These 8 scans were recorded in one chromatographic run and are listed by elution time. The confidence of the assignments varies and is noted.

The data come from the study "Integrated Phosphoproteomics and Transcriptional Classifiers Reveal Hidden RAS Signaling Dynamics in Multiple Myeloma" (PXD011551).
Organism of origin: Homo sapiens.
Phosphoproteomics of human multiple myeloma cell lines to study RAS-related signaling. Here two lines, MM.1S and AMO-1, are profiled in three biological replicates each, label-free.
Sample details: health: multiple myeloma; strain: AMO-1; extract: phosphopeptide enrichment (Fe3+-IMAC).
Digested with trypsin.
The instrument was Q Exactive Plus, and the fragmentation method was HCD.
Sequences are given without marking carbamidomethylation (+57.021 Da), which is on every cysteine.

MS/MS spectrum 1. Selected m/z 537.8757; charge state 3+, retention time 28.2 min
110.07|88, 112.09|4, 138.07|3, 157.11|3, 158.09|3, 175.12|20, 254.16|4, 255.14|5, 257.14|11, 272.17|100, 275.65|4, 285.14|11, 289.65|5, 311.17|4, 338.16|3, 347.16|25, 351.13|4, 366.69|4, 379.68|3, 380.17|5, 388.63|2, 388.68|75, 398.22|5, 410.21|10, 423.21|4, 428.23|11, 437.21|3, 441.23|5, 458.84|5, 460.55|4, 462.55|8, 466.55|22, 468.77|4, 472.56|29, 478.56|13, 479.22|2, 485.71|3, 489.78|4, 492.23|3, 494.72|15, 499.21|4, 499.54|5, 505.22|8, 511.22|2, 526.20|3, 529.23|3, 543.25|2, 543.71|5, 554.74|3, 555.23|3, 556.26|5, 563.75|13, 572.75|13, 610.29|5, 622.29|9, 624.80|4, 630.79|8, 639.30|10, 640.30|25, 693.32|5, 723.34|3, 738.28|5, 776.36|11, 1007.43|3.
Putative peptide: HFRHDT[Phospho]PDSS[Phospho]PR
ID confidence: fairly confident, 90%
Also possible: HFRHDT[Phospho]PDS[Phospho]SPR - doubtful, 5%
The fragments leave the site open.
Mods: phosphorylation on T6 and phosphorylation on S10
Calculated monoisotopic mass: 1610.6028 Da
Species: Homo sapiens
Residues whose order the peaks leave open: H1-F2, P7-D8, S9-S10
Peak labels for the leading candidate: 110.07 imm(H) | 112.09 imm(R-NH3) | 157.11 y1-H2O | 158.09 y1-NH3 | 175.12 y1 | 254.16 y2-H2O | 255.14 y2-NH3 | 257.14 a2 | 272.17 y2 | 285.14 b2 | 289.65 b4²⁺ | 338.16 b5-H2O²⁺ | 347.16 b5²⁺ | 388.68 b6-H3PO4²⁺ | 428.23 y4-H3PO4 | 437.21 b7-H3PO4²⁺ | 441.23 b3 | 494.72 b8-H3PO4²⁺ | 505.22 parent-H3PO4³⁺ | 526.20 y4 | 543.25 y5-H3PO4 | 543.71 b8²⁺ | 556.26 int FRHD | 640.30 y6-H3PO4 | 693.32 b5 | 738.28 y6 | 776.36 b6-H3PO4

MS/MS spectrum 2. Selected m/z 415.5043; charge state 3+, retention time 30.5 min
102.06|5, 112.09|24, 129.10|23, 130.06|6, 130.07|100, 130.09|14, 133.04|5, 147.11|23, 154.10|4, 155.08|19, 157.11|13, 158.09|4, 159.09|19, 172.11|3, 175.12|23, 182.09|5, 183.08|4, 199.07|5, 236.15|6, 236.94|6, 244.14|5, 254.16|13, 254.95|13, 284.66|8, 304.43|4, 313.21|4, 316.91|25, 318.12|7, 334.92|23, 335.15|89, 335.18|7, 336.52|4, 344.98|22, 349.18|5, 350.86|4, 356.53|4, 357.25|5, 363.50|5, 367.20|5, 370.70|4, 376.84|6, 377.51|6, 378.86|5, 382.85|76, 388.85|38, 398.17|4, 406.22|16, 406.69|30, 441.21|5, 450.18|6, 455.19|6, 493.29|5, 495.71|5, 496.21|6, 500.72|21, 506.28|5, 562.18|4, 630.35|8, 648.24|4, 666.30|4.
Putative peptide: RRWS[Phospho]EDCR
ID confidence: confident, 99%
Also possible: none
Mods: phosphorylation on S4
Calculated monoisotopic mass: 1243.4918 Da
Species: Homo sapiens
Residues whose order the peaks leave open: W3-E5
Peak labels: 102.06 imm(E) | 112.09 imm(R-NH3) | 133.04 imm(C(cam)) | 157.11 b2²⁺ | 158.09 y1-NH3 | 159.09 imm(W) | 175.12 y1 | 284.66 b4-H3PO4²⁺ | 313.21 b2 | 318.12 y2-NH3 | 335.15 y2 | 349.18 b5-H3PO4²⁺ | 382.85 parent-H3PO4³⁺ | 398.17 b5²⁺ | 406.69 b6-H3PO4²⁺ | 450.18 y3 | 495.71 y7-H3PO4²⁺ | 496.21 y7-H3PO4²⁺ iso1 | 648.24 y5-H3PO4

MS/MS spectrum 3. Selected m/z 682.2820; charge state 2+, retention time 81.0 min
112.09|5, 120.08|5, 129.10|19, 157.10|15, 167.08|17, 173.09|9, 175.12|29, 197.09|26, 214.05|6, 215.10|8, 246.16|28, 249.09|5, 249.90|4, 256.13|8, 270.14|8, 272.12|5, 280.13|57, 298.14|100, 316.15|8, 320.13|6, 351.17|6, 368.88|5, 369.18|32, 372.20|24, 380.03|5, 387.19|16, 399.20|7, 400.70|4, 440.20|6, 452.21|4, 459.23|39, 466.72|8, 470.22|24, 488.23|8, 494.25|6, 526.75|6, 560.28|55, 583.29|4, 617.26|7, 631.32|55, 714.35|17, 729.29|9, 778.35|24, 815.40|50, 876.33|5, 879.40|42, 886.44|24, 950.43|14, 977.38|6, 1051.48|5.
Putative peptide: [Acetyl]-ATTATM[Oxidation]ATSGS[Phospho]AR
ID confidence: fairly confident, 90%
Also possible: [Acetyl]-ATTATM[Oxidation]ATS[Phospho]GSAR - doubtful, 5%
The fragments leave the site open.
Mods: acetylation on the N-terminus, oxidation on M6 and phosphorylation on S11
Calculated monoisotopic mass: 1362.5487 Da
Species: Homo sapiens
Residues whose order the peaks leave open: A1-T2, A7-S11
Peak labels for the leading candidate: 112.09 imm(R-NH3) | 173.09 int TA | 175.12 y1 | 197.09 b2-H2O | 215.10 b2 | 246.16 y2 | 249.09 int TM[Oxidation] | 298.14 b3-H2O | 316.15 b3 | 320.13 int ATM[Oxidation] | 369.18 b4-H2O | 372.20 y4-H3PO4 | 387.19 b4 | 440.20 y9-H3PO4²⁺ | 459.23 y5-H3PO4 | 470.22 b5-H2O | 488.23 b5 | 560.28 y6-H3PO4 | 617.26 b6-H2O | 631.32 y7-H3PO4 | 729.29 y7 | 778.35 y8-H3PO4 | 876.33 y8 | 879.40 y9-H3PO4 | 950.43 y10-H3PO4 | 977.38 y9 | 1051.48 y11-H3PO4

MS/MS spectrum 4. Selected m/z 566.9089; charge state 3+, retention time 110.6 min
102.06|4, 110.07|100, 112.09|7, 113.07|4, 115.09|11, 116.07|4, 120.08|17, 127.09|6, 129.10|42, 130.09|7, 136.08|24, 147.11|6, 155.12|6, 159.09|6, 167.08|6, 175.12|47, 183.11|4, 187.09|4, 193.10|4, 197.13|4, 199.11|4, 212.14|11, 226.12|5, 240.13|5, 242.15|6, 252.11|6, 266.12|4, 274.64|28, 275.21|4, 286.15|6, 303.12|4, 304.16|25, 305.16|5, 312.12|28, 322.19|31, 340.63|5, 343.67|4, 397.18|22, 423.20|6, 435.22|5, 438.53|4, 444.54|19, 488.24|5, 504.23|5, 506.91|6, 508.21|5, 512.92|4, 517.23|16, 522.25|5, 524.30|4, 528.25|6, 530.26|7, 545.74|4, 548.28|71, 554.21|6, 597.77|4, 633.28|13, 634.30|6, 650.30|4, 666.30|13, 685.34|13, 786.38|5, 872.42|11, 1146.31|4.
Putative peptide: SS[Phospho]IHNFM[Oxidation]THPEFR
ID confidence: tentative, 55%
Also possible: S[Phospho]SIHNFM[Oxidation]THPEFR - tentative, 45%
The fragments leave the site open.
Species: Homo sapiens
Peak labels for the leading candidate: 102.06 imm(E) | 110.07 imm(H) | 112.09 imm(R-NH3) | 120.08 imm(F) | 175.12 y1 | 226.12 y3²⁺ | 252.11 int HN | 274.64 y4²⁺ | 305.16 y2-NH3 | 322.19 y2 | 444.54 y10³⁺ | 548.28 y4 | 597.77 y9²⁺ | 634.30 y10-CH4SO²⁺ | 666.30 y10²⁺ | 685.34 y5

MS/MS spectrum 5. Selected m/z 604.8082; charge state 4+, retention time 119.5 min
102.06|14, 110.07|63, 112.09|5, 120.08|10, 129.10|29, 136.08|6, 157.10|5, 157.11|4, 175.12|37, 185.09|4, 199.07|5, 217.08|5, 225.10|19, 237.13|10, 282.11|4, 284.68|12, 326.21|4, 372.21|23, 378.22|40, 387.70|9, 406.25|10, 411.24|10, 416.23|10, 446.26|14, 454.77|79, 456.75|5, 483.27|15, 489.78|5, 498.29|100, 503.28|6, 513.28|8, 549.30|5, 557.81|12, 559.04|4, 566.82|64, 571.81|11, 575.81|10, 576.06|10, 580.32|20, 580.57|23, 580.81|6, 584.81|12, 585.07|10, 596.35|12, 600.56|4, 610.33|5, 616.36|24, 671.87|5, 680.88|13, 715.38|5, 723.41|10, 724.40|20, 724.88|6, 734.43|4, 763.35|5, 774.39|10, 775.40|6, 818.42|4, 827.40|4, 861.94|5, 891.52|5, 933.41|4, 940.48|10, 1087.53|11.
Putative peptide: LSRGS[Phospho]ISSTSEVHSPPNVGLRR
ID confidence: tentative, 50%
Also possible: LS[Phospho]RGSISSTSEVHSPPNVGLRR - tentative, 40%; anything else - doubtful, 10%
The fragments leave the site open.
Species: Homo sapiens
Peak labels for the leading candidate: 102.06 imm(E) | 110.07 imm(H) | 112.09 imm(R-NH3) | 129.10 int VG-CO | 157.10 int VG | 157.11 y1-H2O | 175.12 y1 | 185.09 int SP | 199.07 int SE-H2O | 217.08 int SE | 225.10 int HS | 237.13 int VH | 378.22 y10³⁺ | 406.25 y7²⁺ | 411.24 y11³⁺ | 446.26 y8-NH3²⁺ | 454.77 y8²⁺ | 483.27 y13³⁺ | 489.78 y9-NH3²⁺ | 498.29 y9²⁺ | 557.81 y10-H2O²⁺ | 566.82 y10²⁺ | 580.32 parent-H3PO4⁴⁺ | 580.57 parent-H3PO4⁴⁺ iso1 | 596.35 b6-H3PO4 | 600.56 parent-NH3⁴⁺ | 616.36 y11²⁺ | 671.87 y12-H2O²⁺ | 680.88 y12²⁺ | 715.38 y13-H2O²⁺ | 724.40 y13²⁺ | 763.35 b7-H2O | 818.42 y15²⁺ | 861.94 y16²⁺ | 891.52 y8-NH3 | 1087.53 b11-H3PO4

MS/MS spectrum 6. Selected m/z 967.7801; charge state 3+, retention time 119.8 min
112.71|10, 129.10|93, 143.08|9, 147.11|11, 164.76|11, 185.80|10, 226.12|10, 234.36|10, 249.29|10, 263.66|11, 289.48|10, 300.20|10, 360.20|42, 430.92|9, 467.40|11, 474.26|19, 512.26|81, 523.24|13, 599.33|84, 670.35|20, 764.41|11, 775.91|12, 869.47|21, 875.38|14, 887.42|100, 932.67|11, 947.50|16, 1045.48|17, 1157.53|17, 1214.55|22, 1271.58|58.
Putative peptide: RSAAGS[Phospho]PPAVAAAGSGNGAGGGGGVGCAPAAGAGR
ID confidence: leaning, 70%
Also possible: RS[Phospho]AAGSPPAVAAAGSGNGAGGGGGVGCAPAAGAGR - doubtful, 15%
The fragments leave the site open.
Species: Homo sapiens
Peak labels for the leading candidate: 143.08 int AA | 360.20 y4 | 474.26 b11-H3PO4²⁺ | 512.26 b6-H3PO4 | 523.24 b11²⁺ | 599.33 y7 | 670.35 y8 | 875.38 b9 | 887.42 y10 | 947.50 b11-H3PO4 | 1045.48 b11 | 1157.53 y14 | 1214.55 y15 | 1271.58 y16

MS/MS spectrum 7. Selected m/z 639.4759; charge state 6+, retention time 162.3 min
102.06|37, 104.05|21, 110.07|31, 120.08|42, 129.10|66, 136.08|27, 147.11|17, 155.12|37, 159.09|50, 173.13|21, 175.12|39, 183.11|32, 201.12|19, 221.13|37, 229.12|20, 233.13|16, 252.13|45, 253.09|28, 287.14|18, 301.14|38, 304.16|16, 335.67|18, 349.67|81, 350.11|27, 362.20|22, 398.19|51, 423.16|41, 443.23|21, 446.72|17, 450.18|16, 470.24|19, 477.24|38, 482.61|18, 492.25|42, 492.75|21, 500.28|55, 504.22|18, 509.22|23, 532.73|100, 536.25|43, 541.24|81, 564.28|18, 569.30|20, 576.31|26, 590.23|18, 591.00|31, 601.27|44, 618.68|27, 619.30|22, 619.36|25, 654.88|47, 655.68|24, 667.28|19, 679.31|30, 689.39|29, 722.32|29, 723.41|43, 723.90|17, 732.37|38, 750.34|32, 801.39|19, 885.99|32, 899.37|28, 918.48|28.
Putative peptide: MSREPPPPYVT[Phospho]PATFET[Phospho]PEVHAGTGVVGNKPRPR
ID confidence: tentative, 50%
Also possible: MSREPPPPYVT[Phospho]PAT[Phospho]FETPEVHAGTGVVGNKPRPR - doubtful, 15%; MSREPPPPY[Phospho]VT[Phospho]PATFETPEVHAGTGVVGNKPRPR - doubtful, 15%; MSREPPPPY[Phospho]VTPATFET[Phospho]PEVHAGTGVVGNKPRPR - doubtful, 5%; anything else - doubtful, 15%
The fragments leave the site open.
Peak labels for the leading candidate: 102.06 imm(E) | 104.05 imm(M) | 110.07 imm(H) | 120.08 imm(F) | 136.08 imm(Y) | 175.12 y1 | 301.14 b5²⁺ | 349.67 b6²⁺ | 350.11 int T[Phospho]PA | 398.19 b7²⁺ | 446.72 b8²⁺ | 470.24 int SREP | 482.61 y14³⁺ | 504.22 b4 | 591.00 y17³⁺ | 601.27 b5 | 619.36 y12²⁺ | 654.88 y13²⁺ | 723.41 y14²⁺ | 885.99 y17²⁺

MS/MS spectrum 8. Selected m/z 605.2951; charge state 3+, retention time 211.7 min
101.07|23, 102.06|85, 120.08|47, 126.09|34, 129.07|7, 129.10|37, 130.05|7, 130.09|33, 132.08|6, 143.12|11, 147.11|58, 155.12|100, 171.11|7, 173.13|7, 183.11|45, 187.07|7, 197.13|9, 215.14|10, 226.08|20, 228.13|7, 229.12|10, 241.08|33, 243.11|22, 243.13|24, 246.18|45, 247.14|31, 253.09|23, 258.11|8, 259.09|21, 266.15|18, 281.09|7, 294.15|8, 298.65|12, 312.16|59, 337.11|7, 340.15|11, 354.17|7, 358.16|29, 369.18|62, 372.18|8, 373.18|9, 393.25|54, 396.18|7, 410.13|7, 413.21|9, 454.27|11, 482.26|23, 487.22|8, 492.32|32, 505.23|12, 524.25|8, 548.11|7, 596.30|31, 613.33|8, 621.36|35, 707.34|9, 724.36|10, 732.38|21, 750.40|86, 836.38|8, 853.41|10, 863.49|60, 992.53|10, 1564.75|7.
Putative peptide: S[Phospho]LEGLNQELEEVFVK
ID confidence: confident, 99%
Also possible: none
Mods: phosphorylation on S1
Calculated monoisotopic mass: 1812.8547 Da
Species: Homo sapiens
Residues whose order the peaks leave open: S1-L2, G4-Q7
Peak labels: 101.07 imm(Q) | 102.06 imm(E) | 120.08 imm(F) | 129.10 y1-H2O | 130.09 y1-NH3 | 143.12 int GL-CO | 147.11 y1 | 171.11 int GL | 183.11 b2-H3PO4 | 187.07 int EG | 197.13 y3²⁺ | 215.14 int LE-CO | 228.13 int LN | 229.12 int EV | 241.08 int EE-H2O | 243.11 int NQ | 243.13 int LE | 246.18 y2 | 247.14 int VF | 253.09 a2 | 258.11 int QE | 259.09 int EE | 281.09 b2 | 312.16 b3-H3PO4 | 340.15 int EEV-H2O | 358.16 int EEV | 369.18 b4-H3PO4 | 372.18 int ELE | 393.25 y3 | 410.13 b3 | 413.21 int GLNQ | 482.26 b5-H3PO4 | 492.32 y4 | 505.23 int EEVF | 596.30 b6-H3PO4 | 621.36 y5 | 724.36 b7-H3PO4 | 732.38 y6-H2O | 750.40 y6 | 853.41 b8-H3PO4 | 863.49 y7 | 992.53 y8